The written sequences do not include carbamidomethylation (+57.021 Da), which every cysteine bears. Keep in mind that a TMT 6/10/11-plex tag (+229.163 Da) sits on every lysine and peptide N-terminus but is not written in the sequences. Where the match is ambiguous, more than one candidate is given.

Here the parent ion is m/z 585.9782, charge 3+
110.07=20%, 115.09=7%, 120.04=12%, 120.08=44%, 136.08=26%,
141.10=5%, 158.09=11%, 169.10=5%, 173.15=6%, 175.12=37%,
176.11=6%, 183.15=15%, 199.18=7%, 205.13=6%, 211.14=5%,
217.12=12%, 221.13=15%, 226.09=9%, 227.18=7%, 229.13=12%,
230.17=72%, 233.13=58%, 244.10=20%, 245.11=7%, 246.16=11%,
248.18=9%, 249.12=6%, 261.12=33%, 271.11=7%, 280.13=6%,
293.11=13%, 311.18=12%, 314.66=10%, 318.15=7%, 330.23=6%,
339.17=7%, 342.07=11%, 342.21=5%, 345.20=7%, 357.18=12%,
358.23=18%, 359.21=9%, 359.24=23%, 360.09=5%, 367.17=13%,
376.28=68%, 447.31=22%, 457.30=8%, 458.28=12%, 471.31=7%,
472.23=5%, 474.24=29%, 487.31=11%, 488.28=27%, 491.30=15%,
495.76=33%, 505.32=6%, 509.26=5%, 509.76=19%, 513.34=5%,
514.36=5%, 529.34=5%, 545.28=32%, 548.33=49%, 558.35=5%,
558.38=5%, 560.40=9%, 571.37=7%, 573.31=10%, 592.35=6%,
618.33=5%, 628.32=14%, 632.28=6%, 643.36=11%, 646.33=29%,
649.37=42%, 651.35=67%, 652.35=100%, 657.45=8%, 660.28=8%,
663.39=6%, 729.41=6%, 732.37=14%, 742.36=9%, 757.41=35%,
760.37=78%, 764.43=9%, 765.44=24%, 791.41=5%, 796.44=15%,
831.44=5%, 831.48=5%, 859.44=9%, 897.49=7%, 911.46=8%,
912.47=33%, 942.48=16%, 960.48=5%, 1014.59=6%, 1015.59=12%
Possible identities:
* EN[+0.9840]ATNVTFTGDK, very high, 99%
Calculated mass: 1754.9092 Da
Precursor mass error: +2.0 ppm
What each peak is: 376.28: y1 | 491.30: y2 | 246.16: y2^2+ | 548.33: y3 | 649.37: y4 | 796.44: y5 | 897.49: y6 | 359.21: b1 | 474.24: b2 | 545.28: b3 | 646.33: b4 | 760.37: b5 | 859.44: b6 | 960.48: b7 | 628.32: b4-18 | 742.36: b5-18 | 942.48: b7-18 | 618.33: a4 | 732.37: a5 | 831.44: a6 | 120.08: imm(F) | 230.17: cleaved tag

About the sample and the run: Sample source (organism): Mus musculus. The sample: strain: C57BL/6J; material: pancreatic islets.